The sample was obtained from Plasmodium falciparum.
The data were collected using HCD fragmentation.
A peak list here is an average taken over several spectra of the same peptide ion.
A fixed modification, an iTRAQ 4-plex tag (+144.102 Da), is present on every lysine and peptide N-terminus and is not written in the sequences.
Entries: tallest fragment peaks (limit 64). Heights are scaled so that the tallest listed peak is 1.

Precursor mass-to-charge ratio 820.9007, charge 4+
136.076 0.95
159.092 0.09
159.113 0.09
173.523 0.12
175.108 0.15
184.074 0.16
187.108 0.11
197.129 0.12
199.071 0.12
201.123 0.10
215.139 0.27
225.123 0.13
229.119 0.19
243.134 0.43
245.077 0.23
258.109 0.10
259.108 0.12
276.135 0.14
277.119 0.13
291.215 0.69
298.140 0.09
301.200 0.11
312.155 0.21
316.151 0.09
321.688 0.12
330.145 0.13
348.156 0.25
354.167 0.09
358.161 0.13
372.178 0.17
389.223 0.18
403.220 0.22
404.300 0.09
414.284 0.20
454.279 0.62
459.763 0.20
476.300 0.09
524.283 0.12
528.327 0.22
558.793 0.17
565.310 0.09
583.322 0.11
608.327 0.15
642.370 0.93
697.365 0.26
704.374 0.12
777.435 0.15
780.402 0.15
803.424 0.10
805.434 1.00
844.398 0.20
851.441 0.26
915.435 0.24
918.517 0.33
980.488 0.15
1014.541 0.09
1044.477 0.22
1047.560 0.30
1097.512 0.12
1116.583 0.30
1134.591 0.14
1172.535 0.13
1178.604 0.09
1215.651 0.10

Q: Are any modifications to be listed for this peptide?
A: Yes, record oxidation on M21.

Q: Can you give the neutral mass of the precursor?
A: Computed: 3279.574 Da. Method: (m/z − 1.00728) × 4.

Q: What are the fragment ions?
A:
mz,ion
291.215,y1 +K
454.279,y2 +Y
583.322,y3 +E
697.365,y4 +N
844.398,y5 +M[+15.9949]
915.435,y6 +A
1044.477,y7 +E
1172.535,y8 +Q
301.200,b2 +GV
414.284,b3 +I
528.327,b4 +N
642.370,b5 +N
805.434,b6 +Y
918.517,b7 +L
1047.560,b8 +E
1134.591,b9 +S
565.310,y3-H2O
780.402,y5-CH4SO
851.441,y6-CH4SO
980.488,y7-CH4SO
1116.583,b9-H2O
1215.651,b10-H2O
777.435,a6
159.113,internal-SV-CO
187.108,internal-SV
201.123,internal-VE-CO
215.139,internal-LE-CO
225.123,internal-LE-H2O
229.119,internal-VE
243.134,internal-LE
245.077,internal-DE
258.109,internal-QE
259.108,internal-EF-H2O
276.135,internal-FQ
277.119,internal-EF
298.140,internal-ESV-H2O
316.151,internal-ESV
354.167,internal-ELE-H2O
358.161,internal-EID
372.178,internal-ELE
136.076,immonium Y

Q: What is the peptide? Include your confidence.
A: {"GVINNYLESVELEIDEFQEAM[+15.9949]NEYK": "99%"}

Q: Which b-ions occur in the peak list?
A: b2, b3, b4, b5, b6, b7, b8 and b9.

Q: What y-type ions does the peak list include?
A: y1, y2, y3, y4, y5, y6, y7 and y8.

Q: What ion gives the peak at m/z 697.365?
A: mz=697.365; ion=y4; description=the last 4 residues (NEYK), charge 1+